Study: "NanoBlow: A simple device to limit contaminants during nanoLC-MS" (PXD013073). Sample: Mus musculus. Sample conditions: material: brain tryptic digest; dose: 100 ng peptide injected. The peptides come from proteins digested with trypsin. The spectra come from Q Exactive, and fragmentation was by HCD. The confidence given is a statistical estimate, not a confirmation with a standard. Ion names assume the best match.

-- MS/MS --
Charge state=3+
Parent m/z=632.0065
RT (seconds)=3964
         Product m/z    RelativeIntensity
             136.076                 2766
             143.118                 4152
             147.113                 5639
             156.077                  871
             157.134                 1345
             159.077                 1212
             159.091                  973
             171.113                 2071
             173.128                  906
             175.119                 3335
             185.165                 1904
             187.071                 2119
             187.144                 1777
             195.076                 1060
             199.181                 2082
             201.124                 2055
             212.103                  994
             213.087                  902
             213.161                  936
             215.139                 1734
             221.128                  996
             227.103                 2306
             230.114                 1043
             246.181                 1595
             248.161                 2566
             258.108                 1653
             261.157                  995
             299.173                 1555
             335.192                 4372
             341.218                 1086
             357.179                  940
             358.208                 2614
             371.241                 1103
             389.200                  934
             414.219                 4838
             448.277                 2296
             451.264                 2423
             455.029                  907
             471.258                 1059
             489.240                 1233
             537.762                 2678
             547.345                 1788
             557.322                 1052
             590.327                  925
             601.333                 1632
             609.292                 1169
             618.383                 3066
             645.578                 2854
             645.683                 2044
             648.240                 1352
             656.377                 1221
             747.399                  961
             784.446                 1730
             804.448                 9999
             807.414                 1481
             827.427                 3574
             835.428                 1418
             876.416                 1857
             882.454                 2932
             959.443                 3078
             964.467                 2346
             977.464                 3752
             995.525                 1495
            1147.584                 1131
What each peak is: 147.113 [y1] | 248.161 [y2] | 335.192 [y3] | 448.277 [y4] | 547.345 [y5] | 618.383 [y6] | 804.448 [y8] | 471.258 [b5] | 876.416 [b8] | 977.464 [b9] | 489.240 [b9 2+] | 959.443 [b9-H2O] | 258.108 [int(GEA)] | 357.179 [int(GEAV)]
Sequence: KVGEGFEETLGEAVISTK 65% or KVGEGFEETLGEAVLSTK 35%